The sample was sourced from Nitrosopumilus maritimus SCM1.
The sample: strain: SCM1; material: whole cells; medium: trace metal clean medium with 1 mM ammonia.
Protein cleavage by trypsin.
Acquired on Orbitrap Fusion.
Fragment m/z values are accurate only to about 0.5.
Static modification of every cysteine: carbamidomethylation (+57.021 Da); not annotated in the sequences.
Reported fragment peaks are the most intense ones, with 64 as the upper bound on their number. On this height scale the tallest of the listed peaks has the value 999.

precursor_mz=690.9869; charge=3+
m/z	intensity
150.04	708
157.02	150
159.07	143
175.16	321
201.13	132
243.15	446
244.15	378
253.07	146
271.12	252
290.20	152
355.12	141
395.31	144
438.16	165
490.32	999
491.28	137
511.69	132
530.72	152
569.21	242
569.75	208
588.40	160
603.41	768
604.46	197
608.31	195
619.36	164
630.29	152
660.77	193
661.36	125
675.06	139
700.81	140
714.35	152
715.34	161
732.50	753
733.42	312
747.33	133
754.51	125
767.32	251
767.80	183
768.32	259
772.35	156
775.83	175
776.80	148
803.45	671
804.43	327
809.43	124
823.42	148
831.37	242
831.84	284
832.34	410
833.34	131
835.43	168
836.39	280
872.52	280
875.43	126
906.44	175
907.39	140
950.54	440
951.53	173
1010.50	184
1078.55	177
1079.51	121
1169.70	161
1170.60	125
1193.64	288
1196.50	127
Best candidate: DHDGLHAEFDVYAEDIPK, probability 0.90
PTMs: none
Theoretical neutral mass: 2069.9330 Da
Error: +2.8 ppm
Matched intensity: 9%
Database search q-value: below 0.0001
Source protein: Large ribosomal subunit protein uL3 (rpl3, A9A5J4)
Measured neutral mass: 2069.939 Da
Order taken from the database: D1-H2, D3-L5, H6-E8, Y12-K18
What each peak is:
m/z 835.43: y7+
m/z 1196.50: y10+
m/z 767.32: y13++
m/z 253.07: b2+
m/z 875.43: b8+
m/z 438.16: b8++
m/z 511.69: b9++
m/z 569.21: b10++